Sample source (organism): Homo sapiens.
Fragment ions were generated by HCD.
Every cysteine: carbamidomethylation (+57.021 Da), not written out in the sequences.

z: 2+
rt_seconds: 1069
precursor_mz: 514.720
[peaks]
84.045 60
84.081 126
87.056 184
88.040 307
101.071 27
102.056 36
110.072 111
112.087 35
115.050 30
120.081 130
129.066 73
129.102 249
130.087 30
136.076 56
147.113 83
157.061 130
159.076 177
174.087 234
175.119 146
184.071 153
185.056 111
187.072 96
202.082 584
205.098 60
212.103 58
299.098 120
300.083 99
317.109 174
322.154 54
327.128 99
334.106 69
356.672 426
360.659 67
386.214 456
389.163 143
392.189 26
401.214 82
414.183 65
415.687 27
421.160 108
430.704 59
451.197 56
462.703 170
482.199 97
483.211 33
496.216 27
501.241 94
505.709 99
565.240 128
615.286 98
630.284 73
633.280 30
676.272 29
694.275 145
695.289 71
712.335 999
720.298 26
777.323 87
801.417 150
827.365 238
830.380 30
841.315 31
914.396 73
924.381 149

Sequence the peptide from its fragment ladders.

A neutral mass of 1027.425 Da follows from the precursor at m/z 514.720 with charge 2+.

In the y series, reading runs from the C-terminus and begins at water plus a proton (19.018):
y1 175.119: +156.101 = R
y3 386.214: +211.095 = a gap, perhaps N + P
y4 501.241: +115.027 = D
y5 615.286: +114.045 = N
y6 712.335: +97.049 = P
y7 827.365: +115.030 = D
y8 914.396: +87.031 = S
MH+ minus the last y ion: 114.04 = N

Here is the b series, read from the N-terminus and starting from a proton (1.007):
b2 202.082: +201.075 = a gap, perhaps N + S
b3 317.109: +115.027 = D

That gives NSDPND{211.095}R; these steps do not settle the rest.

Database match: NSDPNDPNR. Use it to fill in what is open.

Gap 211.095 -> PN (211.096)
Peptide mass: 1027.432 Da (calculated).

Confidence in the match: 90%
Fragment assignments:
175.119  y1+
386.214  y3+
501.241  y4+
615.286  y5+
712.335  y6+
356.672  y6++
827.365  y7+
414.183  y7++
914.396  y8+
202.082  b2+
317.109  b3+
184.071  b2-H2O+
185.056  b2-NH3+
299.098  b3-H2O+
300.083  b3-NH3+
87.056  a1+
174.087  a2+
212.103  int. PN
327.128  int. DPN
88.040  Imm-D
112.087  Imm-R-NH3